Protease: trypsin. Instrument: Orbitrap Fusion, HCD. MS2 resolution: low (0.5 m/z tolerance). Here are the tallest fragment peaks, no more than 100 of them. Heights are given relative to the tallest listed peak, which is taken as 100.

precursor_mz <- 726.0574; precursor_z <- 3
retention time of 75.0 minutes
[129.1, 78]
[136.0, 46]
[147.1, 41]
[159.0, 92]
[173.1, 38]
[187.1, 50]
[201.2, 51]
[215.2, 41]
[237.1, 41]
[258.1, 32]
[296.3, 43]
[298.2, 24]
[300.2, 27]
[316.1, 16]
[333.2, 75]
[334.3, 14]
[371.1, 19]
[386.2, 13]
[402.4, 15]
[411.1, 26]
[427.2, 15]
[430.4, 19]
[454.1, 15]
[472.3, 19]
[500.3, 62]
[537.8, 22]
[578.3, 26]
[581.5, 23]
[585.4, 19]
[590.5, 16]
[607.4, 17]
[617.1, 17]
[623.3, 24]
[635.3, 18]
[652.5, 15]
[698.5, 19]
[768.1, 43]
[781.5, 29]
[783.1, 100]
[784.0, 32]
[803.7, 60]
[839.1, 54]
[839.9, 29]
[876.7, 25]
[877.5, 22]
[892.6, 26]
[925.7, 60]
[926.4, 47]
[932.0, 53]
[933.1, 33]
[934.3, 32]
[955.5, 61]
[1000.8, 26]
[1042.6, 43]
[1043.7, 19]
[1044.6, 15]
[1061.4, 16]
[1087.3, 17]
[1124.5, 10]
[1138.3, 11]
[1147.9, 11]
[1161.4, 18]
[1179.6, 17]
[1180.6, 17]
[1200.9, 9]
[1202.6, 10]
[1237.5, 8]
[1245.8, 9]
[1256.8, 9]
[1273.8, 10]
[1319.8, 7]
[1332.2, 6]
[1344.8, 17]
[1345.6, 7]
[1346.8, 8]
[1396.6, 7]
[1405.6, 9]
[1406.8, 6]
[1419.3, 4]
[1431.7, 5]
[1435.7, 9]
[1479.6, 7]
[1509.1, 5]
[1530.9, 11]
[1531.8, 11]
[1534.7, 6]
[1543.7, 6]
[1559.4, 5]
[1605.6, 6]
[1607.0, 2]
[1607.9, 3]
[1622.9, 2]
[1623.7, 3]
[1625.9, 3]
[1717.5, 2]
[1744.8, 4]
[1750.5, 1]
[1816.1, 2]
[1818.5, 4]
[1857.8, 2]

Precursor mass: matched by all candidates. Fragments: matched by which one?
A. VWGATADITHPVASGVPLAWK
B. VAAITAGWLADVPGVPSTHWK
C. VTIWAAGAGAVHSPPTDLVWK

Chosen: C (VTIWAAGAGAVHSPPTDLVWK). Totals of matched b and y ions: 7 for A, 5 for B and 16 for C.

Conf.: confident
Ions assigned: 129.1 is y1-H2O, 147.1 is y1, 159.0 is immonium W, 173.1 is a2, 201.2 is b2, 296.3 is b3-H2O, 316.1 is y2-NH3, 333.2 is y2, 427.2 is y11³⁺, 472.3 is a4, 500.3 is b4, 581.5 is y10-H2O²⁺, 590.5 is y10²⁺, 768.1 is y15²⁺, 803.7 is y16²⁺, 839.1 is y17²⁺, 932.0 is y18²⁺, 955.5 is y8, 1042.6 is y9, 1043.7 is y9 iso1, 1179.6 is y10, 1534.7 is y15, 1744.8 is b18